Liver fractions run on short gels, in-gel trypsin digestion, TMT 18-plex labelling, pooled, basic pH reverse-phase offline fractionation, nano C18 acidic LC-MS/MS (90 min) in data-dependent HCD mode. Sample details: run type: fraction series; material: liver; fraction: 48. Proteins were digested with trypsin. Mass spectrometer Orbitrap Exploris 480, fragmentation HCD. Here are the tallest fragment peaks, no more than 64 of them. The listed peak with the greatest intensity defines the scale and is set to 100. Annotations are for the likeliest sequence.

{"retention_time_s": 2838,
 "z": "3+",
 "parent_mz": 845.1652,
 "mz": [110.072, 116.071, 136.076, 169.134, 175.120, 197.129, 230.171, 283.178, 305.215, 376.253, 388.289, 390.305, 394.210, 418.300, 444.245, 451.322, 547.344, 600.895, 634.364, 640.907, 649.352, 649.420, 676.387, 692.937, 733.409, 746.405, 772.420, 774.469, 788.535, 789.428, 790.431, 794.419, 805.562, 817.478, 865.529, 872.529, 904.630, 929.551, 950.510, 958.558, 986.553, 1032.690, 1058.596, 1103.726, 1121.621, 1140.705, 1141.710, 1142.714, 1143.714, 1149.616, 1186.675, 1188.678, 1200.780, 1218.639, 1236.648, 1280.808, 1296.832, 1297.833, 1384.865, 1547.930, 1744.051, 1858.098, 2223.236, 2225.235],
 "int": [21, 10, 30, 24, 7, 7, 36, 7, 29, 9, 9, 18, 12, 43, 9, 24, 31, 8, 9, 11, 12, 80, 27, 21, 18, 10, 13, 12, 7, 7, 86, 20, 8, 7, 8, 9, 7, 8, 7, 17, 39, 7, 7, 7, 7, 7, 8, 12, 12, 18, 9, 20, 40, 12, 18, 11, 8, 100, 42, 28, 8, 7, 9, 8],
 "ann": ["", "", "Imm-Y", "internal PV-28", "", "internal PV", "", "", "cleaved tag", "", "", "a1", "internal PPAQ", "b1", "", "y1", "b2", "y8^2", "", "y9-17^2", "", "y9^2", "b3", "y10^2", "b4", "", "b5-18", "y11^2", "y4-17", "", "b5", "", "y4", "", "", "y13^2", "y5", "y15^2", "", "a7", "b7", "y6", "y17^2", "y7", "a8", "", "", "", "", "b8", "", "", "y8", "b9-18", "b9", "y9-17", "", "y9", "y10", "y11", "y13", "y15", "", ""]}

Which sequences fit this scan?
[+304.2071]-LEEGGPVYSPPAQVVVRK[+304.2071], firm, 99%

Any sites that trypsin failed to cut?
missed=1; after R17.

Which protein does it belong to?
Mitochondrial proton/calcium exchanger protein (Letm1, Q9Z2I0), residues 133 to 150.